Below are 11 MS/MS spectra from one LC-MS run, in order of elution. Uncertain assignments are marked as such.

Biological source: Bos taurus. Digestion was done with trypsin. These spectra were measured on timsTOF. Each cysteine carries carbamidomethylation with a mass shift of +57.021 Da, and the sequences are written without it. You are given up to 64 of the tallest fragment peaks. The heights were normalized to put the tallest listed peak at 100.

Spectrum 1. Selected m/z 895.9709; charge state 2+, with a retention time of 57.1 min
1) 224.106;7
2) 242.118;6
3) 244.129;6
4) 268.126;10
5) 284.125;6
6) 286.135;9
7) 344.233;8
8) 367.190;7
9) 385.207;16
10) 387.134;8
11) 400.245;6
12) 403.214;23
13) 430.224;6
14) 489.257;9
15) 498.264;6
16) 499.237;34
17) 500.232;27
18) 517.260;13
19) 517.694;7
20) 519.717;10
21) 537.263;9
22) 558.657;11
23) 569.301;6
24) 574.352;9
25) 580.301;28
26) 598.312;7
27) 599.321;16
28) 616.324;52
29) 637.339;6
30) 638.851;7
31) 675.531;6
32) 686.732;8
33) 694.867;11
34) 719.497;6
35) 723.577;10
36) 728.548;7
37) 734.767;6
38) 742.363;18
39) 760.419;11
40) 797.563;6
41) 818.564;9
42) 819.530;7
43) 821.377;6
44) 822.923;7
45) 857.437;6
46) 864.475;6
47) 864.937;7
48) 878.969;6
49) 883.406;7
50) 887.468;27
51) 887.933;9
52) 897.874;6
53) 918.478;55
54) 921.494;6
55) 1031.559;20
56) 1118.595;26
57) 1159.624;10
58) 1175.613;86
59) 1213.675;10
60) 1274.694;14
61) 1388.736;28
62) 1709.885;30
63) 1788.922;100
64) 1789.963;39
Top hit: TTTVNVGSIGTADGSALVK
Assignment confidence: very likely, 90%
Marked peaks:
* 244.13 = int. VGS
* 286.14 = b3-H2O
* 385.21 = b4-H2O
* 403.21 = b4
* 500.23 = b5-NH3
* 517.26 = b5
* 574.35 = y6
* 598.31 = b6-H2O
* 616.32 = b6
* 694.87 = y15 2+
* 742.36 = b8-H2O
* 760.42 = y8
* 887.47 = parent-NH3 2+
* 918.48 = y10
* 1031.56 = y11
* 1118.60 = y12
* 1175.61 = y13
* 1274.69 = y14
* 1388.74 = y15

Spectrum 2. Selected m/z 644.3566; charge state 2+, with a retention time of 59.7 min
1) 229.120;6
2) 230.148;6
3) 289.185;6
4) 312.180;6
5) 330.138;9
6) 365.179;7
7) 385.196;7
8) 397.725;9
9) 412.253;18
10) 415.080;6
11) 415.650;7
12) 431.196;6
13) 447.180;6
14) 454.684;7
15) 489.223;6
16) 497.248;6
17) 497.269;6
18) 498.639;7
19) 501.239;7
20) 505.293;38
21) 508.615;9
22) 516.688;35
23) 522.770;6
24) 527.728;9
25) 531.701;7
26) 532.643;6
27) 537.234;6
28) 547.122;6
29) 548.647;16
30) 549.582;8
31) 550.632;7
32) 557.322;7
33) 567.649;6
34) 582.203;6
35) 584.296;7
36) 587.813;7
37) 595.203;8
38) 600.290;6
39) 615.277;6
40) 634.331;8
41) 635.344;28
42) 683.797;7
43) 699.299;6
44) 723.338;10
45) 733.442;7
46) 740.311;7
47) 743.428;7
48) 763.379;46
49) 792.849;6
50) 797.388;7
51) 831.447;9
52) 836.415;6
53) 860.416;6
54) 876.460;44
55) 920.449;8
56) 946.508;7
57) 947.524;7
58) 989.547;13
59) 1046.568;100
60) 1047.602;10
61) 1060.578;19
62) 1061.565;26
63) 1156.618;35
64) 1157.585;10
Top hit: IQGLLEEIGSTK
Assignment confidence: near certain, 99%
Marked peaks:
* 230.15 = y2-H2O
* 412.25 = b4
* 505.29 = y5
* 587.81 = y11 2+
* 634.33 = y6
* 635.34 = parent-H2O 2+
* 763.38 = y7
* 876.46 = y8
* 989.55 = y9
* 1046.57 = y10
* 1156.62 = y11-H2O
* 1157.59 = y11-NH3

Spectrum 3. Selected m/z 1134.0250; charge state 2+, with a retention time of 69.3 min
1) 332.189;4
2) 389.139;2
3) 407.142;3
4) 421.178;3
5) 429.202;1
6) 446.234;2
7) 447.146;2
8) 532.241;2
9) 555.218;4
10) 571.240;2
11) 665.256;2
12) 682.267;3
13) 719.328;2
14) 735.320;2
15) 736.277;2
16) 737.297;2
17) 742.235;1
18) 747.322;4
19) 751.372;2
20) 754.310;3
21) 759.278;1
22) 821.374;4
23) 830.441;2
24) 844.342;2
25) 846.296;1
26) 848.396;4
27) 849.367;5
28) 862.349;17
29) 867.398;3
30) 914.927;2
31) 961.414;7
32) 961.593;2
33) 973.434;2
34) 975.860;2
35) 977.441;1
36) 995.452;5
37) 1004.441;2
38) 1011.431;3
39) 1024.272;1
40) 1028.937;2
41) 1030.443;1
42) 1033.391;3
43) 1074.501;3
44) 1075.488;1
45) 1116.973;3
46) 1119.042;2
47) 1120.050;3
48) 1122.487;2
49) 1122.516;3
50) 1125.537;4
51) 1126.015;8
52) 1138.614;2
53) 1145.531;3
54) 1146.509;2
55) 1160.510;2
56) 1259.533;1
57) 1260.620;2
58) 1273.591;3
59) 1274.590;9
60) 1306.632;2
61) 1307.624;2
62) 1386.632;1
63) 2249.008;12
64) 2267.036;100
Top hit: QFYDQALQQAIVDDDANNAK
Assignment confidence: very likely, 90%
Marked peaks:
* 332.19 = y3
* 421.18 = b3-H2O
* 429.20 = y4-NH3
* 446.23 = y4
* 665.26 = b5-NH3
* 682.27 = b5
* 736.28 = b6-NH3
* 747.32 = y7
* 844.34 = y8-H2O
* 848.40 = b7-H2O
* 849.37 = b7-NH3
* 862.35 = y8
* 914.93 = y17 2+
* 961.41 = y9
* 977.44 = b8-NH3
* 1074.50 = y10
* 1122.52 = b9
* 1145.53 = y11
* 1273.59 = y12
* 1306.63 = b11
* 1307.62 = b11 isotope
* 2267.04 = parent

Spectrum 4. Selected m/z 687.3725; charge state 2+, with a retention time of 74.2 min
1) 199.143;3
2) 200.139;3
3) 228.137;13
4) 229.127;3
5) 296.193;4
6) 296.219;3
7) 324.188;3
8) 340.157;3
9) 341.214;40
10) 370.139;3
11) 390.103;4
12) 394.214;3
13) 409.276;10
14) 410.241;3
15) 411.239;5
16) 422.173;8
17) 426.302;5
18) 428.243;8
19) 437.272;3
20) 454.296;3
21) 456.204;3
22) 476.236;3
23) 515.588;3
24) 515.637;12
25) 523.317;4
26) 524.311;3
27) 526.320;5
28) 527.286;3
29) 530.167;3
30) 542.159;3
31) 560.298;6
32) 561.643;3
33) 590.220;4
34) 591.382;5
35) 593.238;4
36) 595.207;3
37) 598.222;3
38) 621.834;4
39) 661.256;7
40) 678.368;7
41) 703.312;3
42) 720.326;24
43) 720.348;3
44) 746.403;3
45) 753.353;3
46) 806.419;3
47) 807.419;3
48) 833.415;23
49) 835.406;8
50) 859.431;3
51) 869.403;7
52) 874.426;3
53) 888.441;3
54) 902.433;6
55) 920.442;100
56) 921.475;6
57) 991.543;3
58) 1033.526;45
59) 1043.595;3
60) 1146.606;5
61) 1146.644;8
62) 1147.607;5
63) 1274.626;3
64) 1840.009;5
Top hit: LNLLSLCDNALK
Assignment confidence: near certain, 99%
Marked peaks:
* 200.14 = a2
* 324.19 = b3-NH3
* 341.21 = b3
* 390.10 = int. CDN
* 426.30 = a4
* 428.24 = y4-NH3
* 437.27 = b4-NH3
* 454.30 = b4
* 523.32 = b5-H2O
* 560.30 = y5
* 678.37 = parent-H2O 2+
* 720.33 = y6
* 833.42 = y7
* 902.43 = y8-H2O
* 920.44 = y8
* 1033.53 = y9
* 1146.61 = y10
* 1147.61 = y10 isotope

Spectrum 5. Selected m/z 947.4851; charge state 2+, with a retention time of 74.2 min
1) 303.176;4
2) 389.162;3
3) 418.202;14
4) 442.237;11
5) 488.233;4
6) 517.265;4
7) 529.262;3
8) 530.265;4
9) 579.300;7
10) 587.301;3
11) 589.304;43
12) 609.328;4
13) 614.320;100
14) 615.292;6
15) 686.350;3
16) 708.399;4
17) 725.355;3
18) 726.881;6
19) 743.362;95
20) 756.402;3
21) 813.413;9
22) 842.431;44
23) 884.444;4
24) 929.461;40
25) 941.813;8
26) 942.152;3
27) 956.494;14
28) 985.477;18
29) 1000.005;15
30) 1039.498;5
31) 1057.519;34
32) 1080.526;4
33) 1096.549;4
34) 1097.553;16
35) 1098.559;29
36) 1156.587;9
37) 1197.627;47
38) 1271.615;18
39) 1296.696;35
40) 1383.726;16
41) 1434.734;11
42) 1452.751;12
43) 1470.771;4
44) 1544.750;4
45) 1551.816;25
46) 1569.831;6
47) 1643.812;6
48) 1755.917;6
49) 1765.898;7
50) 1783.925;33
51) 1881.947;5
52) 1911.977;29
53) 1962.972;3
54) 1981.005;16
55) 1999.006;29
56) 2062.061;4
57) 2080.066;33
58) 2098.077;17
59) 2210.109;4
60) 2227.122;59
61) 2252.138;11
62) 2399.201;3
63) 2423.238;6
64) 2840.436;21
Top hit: APSGTSLEVPIPEGLNGQK
Assignment confidence: toss-up, 60%
Marked peaks:
* 614.32 = b7
* 725.36 = b8-H2O
* 743.36 = b8
* 842.43 = b9
Looks chimeric with: DRAVFPQNGLVVSSVDVQSVEPVDQR/3 at m/z 947.48, with y2 303.18, y3 418.20, b4 442.24, y11 1271.62, b14 1470.77, y14 1544.75, b15 1569.83, b17 1783.93, b21 2227.12, y21 2252.14

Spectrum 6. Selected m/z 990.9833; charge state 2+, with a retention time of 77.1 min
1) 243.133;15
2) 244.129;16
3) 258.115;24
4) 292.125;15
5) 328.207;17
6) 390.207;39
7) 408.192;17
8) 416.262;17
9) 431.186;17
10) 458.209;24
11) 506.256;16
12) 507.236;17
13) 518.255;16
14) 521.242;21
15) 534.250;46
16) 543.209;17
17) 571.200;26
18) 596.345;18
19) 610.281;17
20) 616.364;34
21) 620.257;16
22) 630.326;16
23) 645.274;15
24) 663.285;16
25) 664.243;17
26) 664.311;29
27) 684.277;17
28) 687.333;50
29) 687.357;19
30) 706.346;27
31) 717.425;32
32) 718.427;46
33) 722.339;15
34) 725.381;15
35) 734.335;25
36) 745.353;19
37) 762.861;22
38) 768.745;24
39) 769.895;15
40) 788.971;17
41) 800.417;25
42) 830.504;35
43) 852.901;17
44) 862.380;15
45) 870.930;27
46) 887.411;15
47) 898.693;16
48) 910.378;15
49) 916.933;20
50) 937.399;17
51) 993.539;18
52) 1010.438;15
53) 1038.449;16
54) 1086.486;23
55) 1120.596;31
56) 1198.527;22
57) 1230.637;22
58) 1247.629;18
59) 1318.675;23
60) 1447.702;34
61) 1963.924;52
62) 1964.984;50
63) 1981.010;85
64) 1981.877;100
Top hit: ELYQEAQECLTLLSQR
Assignment confidence: near certain, 98%
Marked peaks:
* 243.13 = b2
* 390.21 = y3
* 506.26 = a4
* 534.25 = b4
* 616.36 = y5
* 645.27 = b5-H2O
* 663.29 = b5
* 717.43 = y6
* 734.34 = b6
* 830.50 = y7
* 862.38 = b7
* 1230.64 = y10-NH3
* 1247.63 = y10
* 1318.68 = y11
* 1447.70 = y12

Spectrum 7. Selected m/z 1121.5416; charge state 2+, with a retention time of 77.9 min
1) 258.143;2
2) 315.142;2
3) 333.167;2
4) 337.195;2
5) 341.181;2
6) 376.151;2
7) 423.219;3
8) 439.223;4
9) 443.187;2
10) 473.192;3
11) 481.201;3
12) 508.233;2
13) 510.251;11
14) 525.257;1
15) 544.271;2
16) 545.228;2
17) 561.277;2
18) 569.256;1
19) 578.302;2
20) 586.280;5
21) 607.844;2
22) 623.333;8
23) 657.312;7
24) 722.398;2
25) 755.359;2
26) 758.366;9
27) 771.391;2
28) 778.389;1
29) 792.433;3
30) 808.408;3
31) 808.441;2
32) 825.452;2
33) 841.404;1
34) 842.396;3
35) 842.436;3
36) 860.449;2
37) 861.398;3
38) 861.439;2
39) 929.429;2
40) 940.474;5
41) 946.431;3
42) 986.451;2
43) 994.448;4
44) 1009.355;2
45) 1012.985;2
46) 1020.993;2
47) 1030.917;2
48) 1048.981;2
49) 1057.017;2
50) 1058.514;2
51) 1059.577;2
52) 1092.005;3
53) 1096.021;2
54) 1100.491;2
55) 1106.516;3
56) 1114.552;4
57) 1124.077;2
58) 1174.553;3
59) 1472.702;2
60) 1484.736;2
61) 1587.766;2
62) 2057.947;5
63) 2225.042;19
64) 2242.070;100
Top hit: AIASNEATTSDLQM[Oxidation]AVLSFEK
Assignment confidence: near certain, 99%
Marked peaks:
* 258.14 = y2-H2O
* 423.22 = y3
* 439.22 = b5-H2O
* 510.25 = y4
* 569.26 = b6-NH3
* 586.28 = b6
* 623.33 = y5
* 657.31 = b7
* 722.40 = y6
* 758.37 = b8
* 841.40 = b9-H2O
* 842.40 = b9-NH3
* 929.43 = b10-NH3
* 940.47 = y8
* 946.43 = b10
* 1174.55 = b12
* 1484.74 = y13
* 2057.95 = y19
* 2242.07 = parent

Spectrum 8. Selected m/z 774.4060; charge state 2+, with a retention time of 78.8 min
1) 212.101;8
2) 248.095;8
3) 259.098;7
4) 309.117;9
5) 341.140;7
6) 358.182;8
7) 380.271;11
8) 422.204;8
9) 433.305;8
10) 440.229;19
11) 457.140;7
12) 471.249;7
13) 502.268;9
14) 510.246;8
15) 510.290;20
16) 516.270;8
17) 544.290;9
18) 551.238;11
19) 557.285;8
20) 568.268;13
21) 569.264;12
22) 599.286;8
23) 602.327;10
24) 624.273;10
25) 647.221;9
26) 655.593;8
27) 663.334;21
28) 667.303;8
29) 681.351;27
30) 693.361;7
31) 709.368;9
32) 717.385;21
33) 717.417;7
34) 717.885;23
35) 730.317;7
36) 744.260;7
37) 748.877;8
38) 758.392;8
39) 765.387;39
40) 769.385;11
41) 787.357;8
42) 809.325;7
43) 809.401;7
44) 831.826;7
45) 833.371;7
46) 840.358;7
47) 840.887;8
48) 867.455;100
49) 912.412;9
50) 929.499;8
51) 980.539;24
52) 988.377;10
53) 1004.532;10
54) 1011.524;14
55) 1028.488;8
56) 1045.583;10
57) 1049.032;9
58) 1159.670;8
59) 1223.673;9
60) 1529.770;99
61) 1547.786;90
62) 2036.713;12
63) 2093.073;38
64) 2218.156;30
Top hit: NPNLELPM[Oxidation]LLSYK
Assignment confidence: very likely, 90%
Marked peaks:
* 212.10 = b2
* 309.12 = b3-NH3
* 422.20 = b4-NH3
* 510.29 = y4
* 551.24 = b5-NH3
* 568.27 = b5
* 663.33 = b6-H2O
* 681.35 = b6
* 717.39 = y12 2+
* 717.89 = y12 2+ isotope
* 867.46 = y7
* 980.54 = y8
* 1045.58 = y9-CH4SO

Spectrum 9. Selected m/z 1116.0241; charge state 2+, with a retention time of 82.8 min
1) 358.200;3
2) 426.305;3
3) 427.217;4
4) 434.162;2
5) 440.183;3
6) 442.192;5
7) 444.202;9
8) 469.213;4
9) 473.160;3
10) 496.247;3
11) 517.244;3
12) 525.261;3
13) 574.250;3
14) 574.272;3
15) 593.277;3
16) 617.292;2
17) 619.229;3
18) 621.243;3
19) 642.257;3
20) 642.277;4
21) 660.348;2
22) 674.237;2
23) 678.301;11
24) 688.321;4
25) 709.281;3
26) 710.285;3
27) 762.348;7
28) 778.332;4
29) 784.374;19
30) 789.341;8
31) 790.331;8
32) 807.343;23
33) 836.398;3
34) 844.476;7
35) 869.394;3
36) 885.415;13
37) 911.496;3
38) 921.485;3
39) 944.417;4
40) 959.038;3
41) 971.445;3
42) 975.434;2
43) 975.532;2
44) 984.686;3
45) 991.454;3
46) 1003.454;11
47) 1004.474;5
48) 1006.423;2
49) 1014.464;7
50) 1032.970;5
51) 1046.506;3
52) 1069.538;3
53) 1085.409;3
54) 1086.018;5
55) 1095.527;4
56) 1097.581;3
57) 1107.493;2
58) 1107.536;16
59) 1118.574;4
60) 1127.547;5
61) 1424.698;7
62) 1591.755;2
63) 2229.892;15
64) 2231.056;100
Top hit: AVSGEFSEPVTLETPAFM[Oxidation]FR
Assignment confidence: very likely, 90%
Marked peaks:
* 427.22 = int. EPVT
* 444.20 = b5
* 469.21 = y3
* 678.30 = b7
* 784.37 = y6
* 789.34 = b8-H2O
* 807.34 = b8
* 885.42 = y7
* 1003.45 = b10
* 1014.46 = y8
* 1107.49 = parent-NH3 2+
* 1127.55 = y9
* 1424.70 = y12

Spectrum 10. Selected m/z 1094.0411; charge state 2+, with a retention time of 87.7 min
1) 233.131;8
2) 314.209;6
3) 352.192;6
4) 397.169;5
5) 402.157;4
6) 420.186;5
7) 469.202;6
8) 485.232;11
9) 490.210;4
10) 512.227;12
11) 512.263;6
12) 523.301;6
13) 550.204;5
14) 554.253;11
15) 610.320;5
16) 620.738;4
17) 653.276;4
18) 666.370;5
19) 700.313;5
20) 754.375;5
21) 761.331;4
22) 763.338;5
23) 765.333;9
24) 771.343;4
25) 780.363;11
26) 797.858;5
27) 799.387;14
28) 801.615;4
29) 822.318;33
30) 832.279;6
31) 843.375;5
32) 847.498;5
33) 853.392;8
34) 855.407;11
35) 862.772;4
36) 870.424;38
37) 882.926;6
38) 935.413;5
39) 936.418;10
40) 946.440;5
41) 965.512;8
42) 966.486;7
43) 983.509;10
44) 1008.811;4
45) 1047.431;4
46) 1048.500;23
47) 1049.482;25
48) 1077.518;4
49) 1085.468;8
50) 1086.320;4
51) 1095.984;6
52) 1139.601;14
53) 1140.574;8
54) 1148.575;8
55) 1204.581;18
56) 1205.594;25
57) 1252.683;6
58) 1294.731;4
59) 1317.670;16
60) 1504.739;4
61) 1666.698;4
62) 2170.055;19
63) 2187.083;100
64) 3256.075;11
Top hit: VANAESLNAIGVLIYM[Oxidation]DYSK
Assignment confidence: very likely, 90%
Marked peaks:
* 402.16 = int. NAES
* 485.23 = b5
* 512.23 = y4
* 554.25 = b6-H2O
* 799.39 = b8
* 822.32 = y6
* 853.39 = b9-NH3
* 870.42 = b9
* 935.41 = y7
* 965.51 = b10-H2O
* 966.49 = b10-NH3
* 983.51 = b10
* 1048.50 = y8
* 1139.60 = b12
* 1204.58 = y10
* 1205.59 = y10 isotope
* 1252.68 = b13
* 1317.67 = y11
* 2187.08 = parent

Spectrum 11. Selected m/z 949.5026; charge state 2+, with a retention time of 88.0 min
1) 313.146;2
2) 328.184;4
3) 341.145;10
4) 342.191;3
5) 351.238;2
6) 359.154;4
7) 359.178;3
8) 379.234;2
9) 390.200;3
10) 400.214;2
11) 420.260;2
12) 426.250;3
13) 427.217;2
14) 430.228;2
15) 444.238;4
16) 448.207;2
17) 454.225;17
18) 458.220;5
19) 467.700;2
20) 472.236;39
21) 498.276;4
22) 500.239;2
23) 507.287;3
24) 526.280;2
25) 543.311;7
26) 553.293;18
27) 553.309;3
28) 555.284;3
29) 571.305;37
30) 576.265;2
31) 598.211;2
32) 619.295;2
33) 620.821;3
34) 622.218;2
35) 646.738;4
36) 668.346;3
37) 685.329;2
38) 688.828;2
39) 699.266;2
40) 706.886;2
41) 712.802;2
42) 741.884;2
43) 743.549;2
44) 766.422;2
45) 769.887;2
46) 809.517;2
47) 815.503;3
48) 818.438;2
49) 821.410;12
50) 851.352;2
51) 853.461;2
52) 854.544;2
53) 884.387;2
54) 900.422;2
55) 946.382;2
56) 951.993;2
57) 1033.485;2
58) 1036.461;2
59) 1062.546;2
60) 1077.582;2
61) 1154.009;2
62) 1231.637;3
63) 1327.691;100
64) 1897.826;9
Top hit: DGSVLVPPALQPYLGTDR
Assignment confidence: very likely, 90%
Marked peaks:
* 341.15 = b4-H2O
* 359.15 = b4
* 379.23 = int. PPAL
* 448.21 = y4
* 454.23 = b5-H2O
* 472.24 = b5
* 507.29 = int. PPALQ
* 543.31 = a6
* 553.29 = b6-H2O
* 571.31 = b6
* 818.44 = b9-H2O
* 821.41 = y7
* 1062.55 = y9
* 1077.58 = b11
* 1327.69 = y12